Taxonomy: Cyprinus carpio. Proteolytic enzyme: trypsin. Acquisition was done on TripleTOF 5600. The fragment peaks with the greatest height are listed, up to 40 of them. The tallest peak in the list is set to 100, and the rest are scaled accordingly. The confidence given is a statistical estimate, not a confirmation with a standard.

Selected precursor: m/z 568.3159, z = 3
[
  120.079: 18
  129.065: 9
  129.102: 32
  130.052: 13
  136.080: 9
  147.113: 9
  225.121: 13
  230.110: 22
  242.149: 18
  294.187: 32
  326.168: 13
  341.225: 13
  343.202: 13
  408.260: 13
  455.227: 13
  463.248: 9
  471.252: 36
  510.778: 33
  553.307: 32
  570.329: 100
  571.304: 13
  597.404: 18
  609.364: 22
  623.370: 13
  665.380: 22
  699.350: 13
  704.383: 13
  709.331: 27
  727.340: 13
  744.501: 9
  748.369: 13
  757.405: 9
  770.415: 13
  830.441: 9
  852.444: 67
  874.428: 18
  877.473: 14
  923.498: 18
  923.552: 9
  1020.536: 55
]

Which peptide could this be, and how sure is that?
- TQIQVLPAGGETTLFK [0.99]

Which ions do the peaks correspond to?
imm. F = 120.079, internal AG = 129.065, y1-H2O+ = 129.102, y1+ = 147.113, b2+ = 230.110, internal QI = 242.149, y2+ = 294.187, b3-NH3+ = 326.168, b3+ = 343.202, b4+ = 471.252, y10++ = 510.778, b5-NH3+ = 553.307, b5+ = 570.329, y5+ = 609.364, y8+ = 852.444, y9+ = 923.498, y10+ = 1020.536

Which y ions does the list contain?
y1, y2, y5, y8, y9 and y10.

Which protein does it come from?
Macrophage-capping protein (A0A8C2PS22), residues 358 to 373 (shared; other genes: 39).

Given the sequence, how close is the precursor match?
The deviation from the calculated m/z of 568.3173 is -2.5 ppm.